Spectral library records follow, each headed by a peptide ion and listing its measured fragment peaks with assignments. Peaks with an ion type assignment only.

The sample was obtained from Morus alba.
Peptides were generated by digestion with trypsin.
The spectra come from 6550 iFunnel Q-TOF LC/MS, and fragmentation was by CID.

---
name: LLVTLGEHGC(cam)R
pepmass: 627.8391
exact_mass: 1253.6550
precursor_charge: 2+
mz_values: [715.293,514.751,227.175,86.096,1028.492,828.370,465.215,72.079,392.168,929.412,427.290,199.182,619.330,529.222]
intensity_values: [100,86,67,64,45,44,42,40,32,28,28,27,25,24]
ann: ["y6","y9 2+","b2","immonium L/I","y9","y7","y8 2+","immonium V","y3","y8","b4","a2","precursor-NH3 2+","y4"]
Probability correct: 99%

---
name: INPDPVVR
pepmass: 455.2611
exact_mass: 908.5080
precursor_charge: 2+
mz_values: [228.132,682.386,86.096,341.695,470.305,211.106,200.136,398.714,175.116,235.657,70.064,446.745]
intensity_values: [100,98,72,63,55,18,17,13,12,7,6,5]
ann: ["b2","y6","immonium L/I","y6 2+","y4","b2-NH3","a2","y7 2+","y1","y4 2+","immonium P","precursor-NH3 2+"]
Probability correct: 95%